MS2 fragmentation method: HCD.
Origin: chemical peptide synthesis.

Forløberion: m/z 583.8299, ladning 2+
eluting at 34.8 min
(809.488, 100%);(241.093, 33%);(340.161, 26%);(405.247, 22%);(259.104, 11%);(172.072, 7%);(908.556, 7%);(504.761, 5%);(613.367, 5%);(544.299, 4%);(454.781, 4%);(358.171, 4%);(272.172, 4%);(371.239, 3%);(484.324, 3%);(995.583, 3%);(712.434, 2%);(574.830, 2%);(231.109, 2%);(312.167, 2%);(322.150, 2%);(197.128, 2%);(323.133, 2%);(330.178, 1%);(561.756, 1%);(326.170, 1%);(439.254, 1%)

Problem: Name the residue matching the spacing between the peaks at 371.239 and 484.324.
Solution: Between the peaks lies a gap of 113.085, matching leucine or isoleucine (L/I), for which the residue mass is 113.084.

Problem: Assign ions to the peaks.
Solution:
ion	m/z
b2	172.07
internal VP	197.13
a3	231.11
b3-H2O	241.09
b3	259.10
y2	272.17
internal PVE	326.17
a4	330.18
b4-H2O	340.16
b4	358.17
y3	371.24
y7^2	405.25
internal PVEI	439.25
y8^2	454.78
y4	484.32
parent-H2O^2	574.83
y5	613.37
y6	712.43
y7	809.49
y8	908.56
y9	995.58

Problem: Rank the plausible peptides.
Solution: NGSVPVEIVPR
Probability: 99%

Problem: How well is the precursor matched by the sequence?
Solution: Error -0.2 ppm vs. calculated m/z 583.8300.